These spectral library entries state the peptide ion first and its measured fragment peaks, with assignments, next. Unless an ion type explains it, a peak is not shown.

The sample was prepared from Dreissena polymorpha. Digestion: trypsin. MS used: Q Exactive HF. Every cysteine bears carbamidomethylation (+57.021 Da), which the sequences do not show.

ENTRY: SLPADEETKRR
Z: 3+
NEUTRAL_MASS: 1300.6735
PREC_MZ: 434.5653
m/z;relative abundance;Ion
102.056;0.04;Imm-E
112.087;0.06;Imm-R-NH3
141.102;0.18;PA-CO internal
169.097;0.08;PA internal
173.129;1.00;a2+
175.119;0.29;y1+
201.123;0.11;b2+
280.685;0.06;y4++
284.123;0.05;PAD internal
345.206;0.05;y5++
367.860;0.29;y9+++
400.723;0.04;y6-H2O++
409.728;0.36;y6++
413.168;0.02;PADE internal
458.730;0.06;y7-NH3++
467.241;0.22;y7++
493.755;0.04;y8-H2O++
494.250;0.07;y8-NH3++
502.760;0.58;y8++
542.282;0.04;y9-H2O++
542.772;0.12;y9-NH3++
551.286;0.69;y9++
672.381;0.02;y5-NH3+
916.445;0.03;y7-NH3+
987.491;0.02;y8-NH3+
Confidence in the match: 99%